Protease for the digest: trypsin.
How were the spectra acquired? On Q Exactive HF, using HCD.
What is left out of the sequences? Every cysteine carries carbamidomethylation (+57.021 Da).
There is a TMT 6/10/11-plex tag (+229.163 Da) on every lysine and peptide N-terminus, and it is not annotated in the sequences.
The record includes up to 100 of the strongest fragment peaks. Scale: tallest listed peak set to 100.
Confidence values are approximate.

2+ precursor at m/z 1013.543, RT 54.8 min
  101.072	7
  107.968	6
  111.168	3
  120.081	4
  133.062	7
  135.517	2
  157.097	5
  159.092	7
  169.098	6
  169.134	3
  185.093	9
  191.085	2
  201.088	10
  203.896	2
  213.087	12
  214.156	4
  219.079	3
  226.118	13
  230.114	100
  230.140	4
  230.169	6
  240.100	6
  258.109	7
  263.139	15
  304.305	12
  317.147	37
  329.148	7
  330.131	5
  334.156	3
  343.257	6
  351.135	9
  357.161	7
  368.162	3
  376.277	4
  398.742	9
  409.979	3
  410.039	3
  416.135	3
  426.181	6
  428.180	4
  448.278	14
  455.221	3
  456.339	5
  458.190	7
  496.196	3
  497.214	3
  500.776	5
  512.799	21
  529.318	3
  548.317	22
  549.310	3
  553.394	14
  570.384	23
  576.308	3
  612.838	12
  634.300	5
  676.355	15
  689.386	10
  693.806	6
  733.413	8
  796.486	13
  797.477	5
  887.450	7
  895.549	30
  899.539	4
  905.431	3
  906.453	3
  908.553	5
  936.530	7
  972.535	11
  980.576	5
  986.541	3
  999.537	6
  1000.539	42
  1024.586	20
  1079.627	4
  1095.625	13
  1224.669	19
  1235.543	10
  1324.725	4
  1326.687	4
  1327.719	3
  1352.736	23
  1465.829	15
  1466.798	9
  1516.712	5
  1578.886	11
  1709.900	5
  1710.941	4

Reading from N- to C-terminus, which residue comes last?
Asparagine [N].

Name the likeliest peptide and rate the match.
LLNPEVEAEQILMSPN [very strong]

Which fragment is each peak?
- 101.072: imm(Q)
- 133.062: y(1)
- 157.097: internal SP-28
- 185.093: internal SP
- 191.085: internal MS-28
- 201.088: internal EA
- 213.087: y(2)-17
- 219.079: internal MS
- 230.114: y(2)
- 230.169: whole tag
- 240.100: internal EQ-18
- 258.109: internal EQ
- 317.147: y(3)
- 329.148: internal AEQ
- 330.131: internal EAE
- 343.257: b(1)
- 456.339: b(2)
- 458.190: internal EAEQ
- 570.384: b(3)
- 796.486: b(5)
- 895.549: b(6)
- 1024.586: b(7)
- 1095.625: b(8)
- 1224.669: b(9)
- 1352.736: b(10)
- 1465.829: b(11)
- 1578.886: b(12)